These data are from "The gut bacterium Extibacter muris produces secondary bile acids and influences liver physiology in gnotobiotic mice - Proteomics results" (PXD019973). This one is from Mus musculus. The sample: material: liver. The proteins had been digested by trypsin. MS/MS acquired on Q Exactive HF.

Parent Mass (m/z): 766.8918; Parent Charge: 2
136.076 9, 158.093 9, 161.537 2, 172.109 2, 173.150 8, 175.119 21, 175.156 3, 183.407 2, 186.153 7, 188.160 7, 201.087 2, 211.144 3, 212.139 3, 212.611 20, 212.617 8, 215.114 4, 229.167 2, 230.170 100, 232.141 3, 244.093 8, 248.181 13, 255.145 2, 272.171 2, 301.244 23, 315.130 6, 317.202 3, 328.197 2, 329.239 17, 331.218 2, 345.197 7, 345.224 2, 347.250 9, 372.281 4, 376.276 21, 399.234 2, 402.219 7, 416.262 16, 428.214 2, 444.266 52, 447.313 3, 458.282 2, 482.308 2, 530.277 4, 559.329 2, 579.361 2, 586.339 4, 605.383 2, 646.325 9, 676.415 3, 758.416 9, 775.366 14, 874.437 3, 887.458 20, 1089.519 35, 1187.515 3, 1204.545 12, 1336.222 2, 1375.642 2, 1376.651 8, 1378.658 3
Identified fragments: 175.119 = y1, 232.141 = y2, 345.224 = y3, 416.262 = y4, 758.416 = y8, 887.458 = y9, 1089.519 = y11, 1204.545 = y12, 329.239 = b1, 444.266 = b2, 646.325 = b4, 775.366 = b5, 874.437 = b6, 158.093 = y1-NH3, 215.114 = y2-NH3, 328.197 = y3-NH3, 399.234 = y4-NH3, 1187.515 = y12-NH3, 301.244 = a1, 201.087 = internal EA, 244.093 = internal GGE, 315.130 = internal GGEA, 230.170 = intact tag
Call: (tmt)-VN(deam)SDEVGGEALGR - near certain
Formula: C60[13C]4H106N17[15N]O25; Calculated monoisotopic mass: 1531.7681 Da; Error: +0.6 ppm; Share of listed intensity explained: 67%; Bond coverage: 9 of 12; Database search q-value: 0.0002; Neutral mass: 1531.769 Da; Residues the ladder does not order: S3-D4, G7-E9